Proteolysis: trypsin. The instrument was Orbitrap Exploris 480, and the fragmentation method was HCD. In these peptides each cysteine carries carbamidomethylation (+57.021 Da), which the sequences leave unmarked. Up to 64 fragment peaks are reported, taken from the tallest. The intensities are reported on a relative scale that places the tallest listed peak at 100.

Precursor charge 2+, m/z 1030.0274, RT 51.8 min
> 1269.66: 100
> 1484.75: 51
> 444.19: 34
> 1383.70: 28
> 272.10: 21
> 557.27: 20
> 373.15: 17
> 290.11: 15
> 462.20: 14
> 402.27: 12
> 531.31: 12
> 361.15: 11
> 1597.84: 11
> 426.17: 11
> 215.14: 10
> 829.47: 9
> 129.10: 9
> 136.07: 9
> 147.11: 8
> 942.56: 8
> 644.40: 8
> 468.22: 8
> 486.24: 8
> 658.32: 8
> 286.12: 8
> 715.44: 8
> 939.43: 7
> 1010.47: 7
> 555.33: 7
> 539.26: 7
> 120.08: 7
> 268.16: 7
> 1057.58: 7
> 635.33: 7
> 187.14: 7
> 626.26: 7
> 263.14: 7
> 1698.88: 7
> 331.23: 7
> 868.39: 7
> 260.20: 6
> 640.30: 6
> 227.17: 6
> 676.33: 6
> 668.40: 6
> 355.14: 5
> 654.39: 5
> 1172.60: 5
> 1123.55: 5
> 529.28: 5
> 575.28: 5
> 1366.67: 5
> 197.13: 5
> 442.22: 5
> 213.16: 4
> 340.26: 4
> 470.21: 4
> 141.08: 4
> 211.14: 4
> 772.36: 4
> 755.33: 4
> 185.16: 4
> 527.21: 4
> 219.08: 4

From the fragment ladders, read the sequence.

The precursor ion at m/z 1030.0274 carries charge 2+, so its neutral mass is 2058.040 Da.

y series, C-terminal residue first, counted from water plus a proton (19.018):
y1 147.11: +128.09 = K
y2 260.20: +113.09 = L/I
y3 331.23: +71.03 = A
y4 402.27: +71.04 = A
y5 531.31: +129.04 = E
y6 644.40: +113.09 = L/I
y7 715.44: +71.04 = A
y8 829.47: +114.03 = N
y9 942.56: +113.09 = L/I
y10 1057.58: +115.02 = D
y11 1172.60: +115.02 = D
y12 1269.66: +97.06 = P
y13 1383.70: +114.04 = N
y14 1484.75: +101.05 = T
y15 1597.84: +113.09 = L/I
y16 1698.88: +101.04 = T
Remaining mass between the last y ion and MH+: 360.17 = a gap that this step does not resolve

b ions: N-terminus first, starting mass one proton (1.007):
b? 290.11: +289.10 = a gap that this step does not resolve
b? 361.15: +71.04 = A
b? 462.20: +101.05 = T
b? 575.28: +113.08 = L/I
b? 676.33: +101.05 = T

That gives {289.10}ATLTNPDDLNALEAALK; these steps do not settle the rest. Read L as L or I.

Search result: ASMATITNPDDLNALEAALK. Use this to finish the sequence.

Gap 289.10 -> ASM (289.110)
Peptide mass: 2058.030 Da (calculated).

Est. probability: 0.99
Peak identities: {"y1": 147.11, "y2": 260.20, "y3": 331.23, "y4": 402.27, "y5": 531.31, "y6": 644.40, "y7": 715.44, "y8": 829.47, "y9": 942.56, "y10": 1057.58, "y11": 1172.60, "y12": 1269.66, "y12 2+": 635.33, "y13": 1383.70, "y14": 1484.75, "y15": 1597.84, "y16": 1698.88, "b3": 290.11, "b4": 361.15, "b5": 462.20, "b6": 575.28, "b7": 676.33, "y1-H2O": 129.10, "y13-NH3": 1366.67, "b3-H2O": 272.10, "b5-H2O": 444.19, "b6-H2O": 557.27, "b7-H2O": 658.32, "b8-H2O": 772.36, "TI-CO internal": 187.14, "TI-H2O internal": 197.13, "TI internal": 215.14, "SM internal": 219.08}